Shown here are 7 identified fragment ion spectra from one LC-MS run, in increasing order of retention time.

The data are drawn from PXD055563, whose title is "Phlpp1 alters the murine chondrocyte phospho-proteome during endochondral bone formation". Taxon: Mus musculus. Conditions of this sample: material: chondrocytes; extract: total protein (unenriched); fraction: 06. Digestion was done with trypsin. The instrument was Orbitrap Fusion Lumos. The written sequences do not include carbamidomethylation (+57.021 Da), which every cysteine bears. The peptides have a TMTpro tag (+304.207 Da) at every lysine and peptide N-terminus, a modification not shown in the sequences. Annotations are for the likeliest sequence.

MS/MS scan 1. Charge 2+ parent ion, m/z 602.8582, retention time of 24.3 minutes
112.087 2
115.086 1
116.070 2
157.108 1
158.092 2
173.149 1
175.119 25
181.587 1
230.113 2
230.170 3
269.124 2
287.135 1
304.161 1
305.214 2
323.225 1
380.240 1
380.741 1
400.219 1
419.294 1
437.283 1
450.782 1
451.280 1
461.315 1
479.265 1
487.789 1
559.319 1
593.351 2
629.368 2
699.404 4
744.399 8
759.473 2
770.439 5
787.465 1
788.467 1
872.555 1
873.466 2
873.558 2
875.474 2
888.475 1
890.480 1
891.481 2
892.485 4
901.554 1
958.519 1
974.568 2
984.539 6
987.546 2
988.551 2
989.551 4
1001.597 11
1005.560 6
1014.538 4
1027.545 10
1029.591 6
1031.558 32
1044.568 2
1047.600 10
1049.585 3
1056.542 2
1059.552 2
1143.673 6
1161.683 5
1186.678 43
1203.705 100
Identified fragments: Imm-R-17 = 112.087, y1-18 = 157.108, y1-17 = 158.092, y1 = 175.119, y2-17 = 287.135, y2 = 304.161, whole tag = 305.214, y3-17 = 400.219, b6^2 = 451.280, b1 = 461.315, y5 = 559.319, b3-17 = 629.368, y7 = 744.399, b5 = 788.467, a6 = 873.558, b6 = 901.554
Possible peptides: {"RGQAALER": "90%"}
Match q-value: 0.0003 | Measured neutral mass: 1203.702 Da

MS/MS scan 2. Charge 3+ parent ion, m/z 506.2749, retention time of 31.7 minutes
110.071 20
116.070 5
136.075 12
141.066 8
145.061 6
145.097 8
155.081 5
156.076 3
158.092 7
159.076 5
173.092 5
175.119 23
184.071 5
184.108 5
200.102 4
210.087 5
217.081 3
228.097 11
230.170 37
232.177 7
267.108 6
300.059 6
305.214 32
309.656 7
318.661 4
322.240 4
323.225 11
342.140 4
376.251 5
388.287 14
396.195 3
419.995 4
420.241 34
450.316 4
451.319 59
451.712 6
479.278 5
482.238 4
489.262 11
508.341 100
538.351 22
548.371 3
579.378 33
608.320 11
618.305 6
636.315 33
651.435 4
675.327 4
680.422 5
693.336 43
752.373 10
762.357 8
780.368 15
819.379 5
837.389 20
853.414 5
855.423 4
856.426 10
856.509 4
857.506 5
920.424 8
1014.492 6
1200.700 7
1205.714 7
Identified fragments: internal GT-18 = 141.066, internal GS = 145.061, internal TA-28 = 145.097, internal TA-18 = 155.081, internal GT = 159.076, internal TA = 173.092, internal SE = 217.081, whole tag = 305.214, b1 = 420.241, y1 = 451.319, a2 = 479.278, b2-18 = 489.262, y2 = 508.341, y3 = 579.378, a3 = 608.320, b3-18 = 618.305, b3 = 636.315, b4-18 = 675.327, y4 = 680.422, b4 = 693.336, a5 = 752.373, b5-18 = 762.357, b5 = 780.368, b6-18 = 819.379, b6 = 837.389, b7-18 = 920.424
Possible peptides: {"DSEGSGTAGK": "99%"}
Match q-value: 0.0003 | Measured neutral mass: 1515.803 Da

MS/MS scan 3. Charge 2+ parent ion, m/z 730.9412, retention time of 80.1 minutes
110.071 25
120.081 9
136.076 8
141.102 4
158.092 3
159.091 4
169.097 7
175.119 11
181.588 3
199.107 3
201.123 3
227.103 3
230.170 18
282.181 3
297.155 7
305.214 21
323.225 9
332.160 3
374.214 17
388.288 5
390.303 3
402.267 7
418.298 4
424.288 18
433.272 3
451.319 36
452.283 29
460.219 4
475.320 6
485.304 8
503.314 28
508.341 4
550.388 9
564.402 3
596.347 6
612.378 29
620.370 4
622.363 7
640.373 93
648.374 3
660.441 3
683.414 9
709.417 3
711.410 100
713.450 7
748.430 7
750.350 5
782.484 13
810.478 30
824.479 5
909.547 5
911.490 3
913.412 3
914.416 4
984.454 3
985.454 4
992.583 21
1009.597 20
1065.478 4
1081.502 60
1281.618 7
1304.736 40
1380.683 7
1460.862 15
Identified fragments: Imm-F = 120.081, Imm-Y = 136.076, internal PAQ = 297.155, whole tag = 305.214, a1 = 424.288, y1 = 451.319, b1 = 452.283, internal PAQY = 460.219, y2 = 550.388, b3 = 620.370, y3 = 713.450, b4 = 748.430, y4-17 = 824.479, b5 = 911.490, y6 = 1009.597
Possible peptides: {"FPAQYVK": "95%"}
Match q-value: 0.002 | Measured neutral mass: 1459.868 Da

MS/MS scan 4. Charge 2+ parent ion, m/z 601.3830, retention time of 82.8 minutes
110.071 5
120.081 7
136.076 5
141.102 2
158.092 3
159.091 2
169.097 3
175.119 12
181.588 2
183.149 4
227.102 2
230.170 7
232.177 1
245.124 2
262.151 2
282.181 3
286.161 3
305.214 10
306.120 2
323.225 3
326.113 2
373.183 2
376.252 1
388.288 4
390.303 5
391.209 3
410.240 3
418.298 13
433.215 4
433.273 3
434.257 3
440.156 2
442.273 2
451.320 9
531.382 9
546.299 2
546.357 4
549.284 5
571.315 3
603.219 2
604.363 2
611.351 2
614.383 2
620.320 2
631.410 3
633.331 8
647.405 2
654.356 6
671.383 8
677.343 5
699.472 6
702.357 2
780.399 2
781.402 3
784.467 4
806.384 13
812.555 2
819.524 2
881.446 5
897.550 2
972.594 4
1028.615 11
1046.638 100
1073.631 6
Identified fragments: y1-17 = 158.092, y1 = 175.119, y2-17 = 245.124, y2 = 262.151, internal IPA = 282.181, whole tag = 305.214, y3-17 = 373.183, a1 = 390.303, internal PALQ = 410.240, b1 = 418.298, b2 = 531.382, y6-17 = 654.356, y6 = 671.383, b4 = 699.472, y7 = 784.467, b5 = 812.555
Possible peptides: {"IIPALQSR": "99%"}
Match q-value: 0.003 | Measured neutral mass: 1200.751 Da

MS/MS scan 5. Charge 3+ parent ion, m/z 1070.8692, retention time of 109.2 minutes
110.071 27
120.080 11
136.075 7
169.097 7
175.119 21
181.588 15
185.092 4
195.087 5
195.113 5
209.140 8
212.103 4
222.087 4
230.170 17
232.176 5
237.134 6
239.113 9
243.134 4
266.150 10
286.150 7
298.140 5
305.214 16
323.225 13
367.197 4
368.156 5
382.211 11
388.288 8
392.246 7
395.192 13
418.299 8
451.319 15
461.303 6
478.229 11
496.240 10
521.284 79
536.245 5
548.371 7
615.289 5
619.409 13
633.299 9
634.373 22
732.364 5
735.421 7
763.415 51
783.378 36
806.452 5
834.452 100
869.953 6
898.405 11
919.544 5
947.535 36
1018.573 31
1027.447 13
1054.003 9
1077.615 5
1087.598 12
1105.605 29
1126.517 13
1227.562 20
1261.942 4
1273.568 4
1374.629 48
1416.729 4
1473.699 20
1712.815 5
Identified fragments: Imm-H = 110.071, Imm-F = 120.080, internal PA = 169.097, y1 = 175.119, internal SP = 185.092, internal PP = 195.113, internal HV-28 = 209.140, internal HV = 237.134, internal TH = 239.113, internal EL = 243.134, internal PPA = 266.150, y2-17 = 286.150, internal PAE = 298.140, whole tag = 305.214, internal ETH = 368.156, b1 = 392.246, internal PPAE = 395.192, internal PPAET = 496.240, b2 = 521.284, internal PAETH = 536.245, internal PPAETH = 633.299, b3 = 634.373, a4 = 735.421, b4 = 763.415, y6 = 783.378, a5 = 806.452, b5 = 834.452, y7 = 898.405, a6 = 919.544, b6 = 947.535, b7 = 1018.573, y8 = 1027.447, a8 = 1077.615, b8-18 = 1087.598, b8 = 1105.605, y9 = 1126.517, y10 = 1227.562, y11 = 1374.629, y12 = 1473.699
Possible peptides: {"SELEAIASPPAETHVFTVEDFDAFQR": "99%"}
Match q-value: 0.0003 | Measured neutral mass: 3209.586 Da

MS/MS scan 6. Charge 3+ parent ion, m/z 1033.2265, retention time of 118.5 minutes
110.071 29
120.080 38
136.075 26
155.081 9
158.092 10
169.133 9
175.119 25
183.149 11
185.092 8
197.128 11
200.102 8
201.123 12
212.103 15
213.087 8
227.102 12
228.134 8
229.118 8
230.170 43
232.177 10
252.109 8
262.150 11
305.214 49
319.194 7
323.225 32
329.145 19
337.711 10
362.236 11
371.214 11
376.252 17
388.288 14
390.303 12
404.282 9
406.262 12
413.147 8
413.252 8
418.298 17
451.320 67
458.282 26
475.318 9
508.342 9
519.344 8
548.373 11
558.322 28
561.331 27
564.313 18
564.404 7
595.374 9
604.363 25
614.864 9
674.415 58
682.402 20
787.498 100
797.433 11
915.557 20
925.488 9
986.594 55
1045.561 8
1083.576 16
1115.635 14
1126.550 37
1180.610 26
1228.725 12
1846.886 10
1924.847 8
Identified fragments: Imm-Y = 136.075, internal PG = 155.081, internal DP-28 = 185.092, internal QA = 200.102, internal DP = 213.087, whole tag = 305.214, internal QAE = 329.145, b1 = 376.252, y1 = 451.320, y2 = 508.342, b3 = 561.331, y3 = 595.374, b4 = 674.415, y4 = 682.402, b5 = 787.498, y5 = 797.433, b6 = 915.557, y6 = 925.488, b7 = 986.594, b8 = 1115.635, y9 = 1180.610, b9 = 1228.725
Possible peptides: {"AGQILQAELLAVYGADPGTQDSSGK": "99%"}
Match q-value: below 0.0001 | Measured neutral mass: 3096.658 Da

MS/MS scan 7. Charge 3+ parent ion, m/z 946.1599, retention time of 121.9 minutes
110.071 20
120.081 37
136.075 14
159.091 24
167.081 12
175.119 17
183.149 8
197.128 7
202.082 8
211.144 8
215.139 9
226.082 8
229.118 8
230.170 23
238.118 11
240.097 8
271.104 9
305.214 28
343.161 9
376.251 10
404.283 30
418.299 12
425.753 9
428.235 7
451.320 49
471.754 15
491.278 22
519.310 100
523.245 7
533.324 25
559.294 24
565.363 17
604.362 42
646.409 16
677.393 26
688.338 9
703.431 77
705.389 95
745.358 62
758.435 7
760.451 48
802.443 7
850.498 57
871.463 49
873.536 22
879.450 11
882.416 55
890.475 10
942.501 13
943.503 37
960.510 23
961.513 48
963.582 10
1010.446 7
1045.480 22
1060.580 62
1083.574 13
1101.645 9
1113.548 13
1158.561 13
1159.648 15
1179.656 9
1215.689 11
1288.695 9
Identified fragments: Imm-F = 120.081, Imm-W = 159.091, whole tag = 305.214, b1 = 376.251, y1 = 451.320, b2 = 491.278, y2 = 565.363, b3 = 604.362, b4 = 703.431, b5 = 850.498, b6 = 963.582, y7 = 1113.548, b8 = 1179.656
Possible peptides: {"ADIVFLTDASWSIGDDNFNK": "99%"}
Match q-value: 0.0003 | Measured neutral mass: 2835.458 Da